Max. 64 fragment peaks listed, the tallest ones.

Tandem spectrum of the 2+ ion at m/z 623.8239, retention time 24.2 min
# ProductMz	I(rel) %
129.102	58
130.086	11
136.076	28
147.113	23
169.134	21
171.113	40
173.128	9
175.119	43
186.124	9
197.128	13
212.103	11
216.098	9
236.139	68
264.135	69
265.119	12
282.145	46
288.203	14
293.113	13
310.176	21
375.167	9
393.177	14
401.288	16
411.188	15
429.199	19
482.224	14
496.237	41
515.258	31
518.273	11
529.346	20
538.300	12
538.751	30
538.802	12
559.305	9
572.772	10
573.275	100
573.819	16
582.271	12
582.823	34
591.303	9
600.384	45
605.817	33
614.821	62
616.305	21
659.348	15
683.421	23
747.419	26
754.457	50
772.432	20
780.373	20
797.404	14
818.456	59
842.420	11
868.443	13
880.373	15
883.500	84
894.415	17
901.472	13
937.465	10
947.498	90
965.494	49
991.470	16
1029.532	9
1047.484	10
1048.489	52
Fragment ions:
175.119 → y1 +R
288.203 → y2 +I
401.288 → y3 +I
529.346 → y4 +Q
600.384 → y5 +A
747.419 → y6 +M[+15.9949]
818.456 → y7 +A
947.498 → y8 +E
538.300 → y9^2 +K
429.199 → b3 +[+42.0106]-EKE
683.421 → y6-64
754.457 → y7-64
883.500 → y8-64
282.145 → b2-18
411.188 → b3-18
482.224 → b4-18
614.821 → p-18^2
538.802 → y9^2 isotope
ID: [+42.0106]-EKEAM[+15.9949]AQIIR
Posterior probability: 90%
Monoisotopic mass: 1245.6387 Da
Bond coverage: 9 of 9
Residues whose order the peaks leave open: none

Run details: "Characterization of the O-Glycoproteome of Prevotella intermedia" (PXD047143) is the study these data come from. Sample source (organism): Prevotella intermedia ATCC 25611 = DSM 20706. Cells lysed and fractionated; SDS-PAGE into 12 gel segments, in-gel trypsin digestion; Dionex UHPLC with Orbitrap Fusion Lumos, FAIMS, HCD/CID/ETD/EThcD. The sample: strain: ATCC 25611. Proteolysis: trypsin. Instrument used: Orbitrap Fusion Lumos.